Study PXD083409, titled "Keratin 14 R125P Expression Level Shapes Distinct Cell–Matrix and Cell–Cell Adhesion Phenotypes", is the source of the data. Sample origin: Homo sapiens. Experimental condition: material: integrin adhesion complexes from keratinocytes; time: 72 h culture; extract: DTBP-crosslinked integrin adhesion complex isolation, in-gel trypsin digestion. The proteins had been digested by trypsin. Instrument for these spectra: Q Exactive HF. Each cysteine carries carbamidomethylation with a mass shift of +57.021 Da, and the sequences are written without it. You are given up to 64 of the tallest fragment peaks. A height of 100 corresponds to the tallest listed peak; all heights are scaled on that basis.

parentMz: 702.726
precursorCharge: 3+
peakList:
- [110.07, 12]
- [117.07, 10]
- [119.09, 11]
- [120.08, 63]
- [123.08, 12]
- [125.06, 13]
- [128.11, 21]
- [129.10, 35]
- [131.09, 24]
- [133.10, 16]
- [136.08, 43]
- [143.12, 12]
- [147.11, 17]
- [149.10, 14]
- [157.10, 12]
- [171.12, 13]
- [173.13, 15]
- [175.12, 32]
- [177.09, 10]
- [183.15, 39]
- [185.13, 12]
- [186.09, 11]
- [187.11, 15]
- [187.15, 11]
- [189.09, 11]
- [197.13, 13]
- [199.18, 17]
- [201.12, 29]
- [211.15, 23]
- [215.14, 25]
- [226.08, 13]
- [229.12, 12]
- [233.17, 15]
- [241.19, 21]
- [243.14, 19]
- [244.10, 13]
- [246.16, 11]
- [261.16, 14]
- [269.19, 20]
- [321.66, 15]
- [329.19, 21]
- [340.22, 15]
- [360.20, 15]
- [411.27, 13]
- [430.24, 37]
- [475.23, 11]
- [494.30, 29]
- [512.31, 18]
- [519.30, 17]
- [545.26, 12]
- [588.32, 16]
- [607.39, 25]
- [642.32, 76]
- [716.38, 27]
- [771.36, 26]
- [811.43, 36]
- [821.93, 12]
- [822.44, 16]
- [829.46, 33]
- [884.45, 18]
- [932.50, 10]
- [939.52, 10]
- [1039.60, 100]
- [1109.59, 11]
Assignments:
ion	m/z
y_1	175.12
y_2	246.16
y_4	475.23
y_5	588.32
y_6	716.38
y_7	829.46
y_9	1039.60
b_2	269.19
b_3	340.22
b_4	411.27
b_5	512.31
b_9	939.52
b_5-H2O	494.30
b_6-H2O	607.39
a_1	128.11
a_2	241.19
Top candidate: (ac)-IIAATIENAQPILQIDNAR (highly likely, 85%)
PTMs: acetylation on the N-terminus
Monoisotopic mass: 2105.1481 Da
Backbone bonds with an ion: 12 of 18
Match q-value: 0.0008
Source protein: Keratin, type I cytoskeletal 16 (KRT16, P08779)
Organism: Homo sapiens
Neutral mass: 2105.156 Da
Residues the ladder does not order: I1-I2, I6-A9, P11-I12, D16-N17